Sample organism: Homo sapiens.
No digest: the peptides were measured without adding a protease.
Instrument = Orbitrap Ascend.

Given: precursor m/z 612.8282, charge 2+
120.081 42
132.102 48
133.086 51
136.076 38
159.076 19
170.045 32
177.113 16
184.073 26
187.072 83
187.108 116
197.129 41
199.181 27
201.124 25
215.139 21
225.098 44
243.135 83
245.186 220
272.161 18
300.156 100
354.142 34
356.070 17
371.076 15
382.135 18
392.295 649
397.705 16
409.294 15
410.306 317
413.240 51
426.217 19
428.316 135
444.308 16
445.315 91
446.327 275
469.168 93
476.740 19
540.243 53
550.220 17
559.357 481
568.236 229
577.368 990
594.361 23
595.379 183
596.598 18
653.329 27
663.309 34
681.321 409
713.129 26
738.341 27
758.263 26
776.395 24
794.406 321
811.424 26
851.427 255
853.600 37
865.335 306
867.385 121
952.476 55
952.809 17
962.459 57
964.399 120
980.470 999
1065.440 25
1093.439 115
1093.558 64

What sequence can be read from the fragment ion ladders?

The precursor at m/z 612.8282, charge 2+, has a neutral mass of 1223.642 Da.

Here is the b series, read from the N-terminus and starting from a proton (1.007):
b2 225.098: +224.091 = possibly H + S
b3 354.142: +129.044 = E
b4 469.168: +115.026 = D
b5 568.236: +99.068 = V
b6 681.321: +113.085 = L/I
b7 794.406: +113.085 = L/I
b8 851.427: +57.021 = G
b9 980.470: +129.043 = E
b10 1093.558: +113.088 = L/I
Delta mass, final b ion to full peptide (MH+ minus water): 113.08 = L/I

That gives (224.091 Da)EDVLLGELL; these steps do not settle the rest. I and L are not distinguished.

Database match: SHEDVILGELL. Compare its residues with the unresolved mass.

224.091: SH, 224.091 by calculation
Calculated mass 1223.640 Da; observed 1223.642 Da.

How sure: firm
Assignments:
980.470,b9
681.321,b6
794.406,b7
851.427,b8
568.236,b5
245.186,y2
300.156,internal-LGE
469.168,b4
1093.558,b10
962.459,b9-H2O
952.476,a9
540.243,a5
413.240,y4-H2O
132.102,y1
225.098,b2
663.309,b6-H2O
354.142,b3
653.329,a6
776.395,b7-H2O
426.217,b8^2
382.135,internal-HED
397.705,b7^2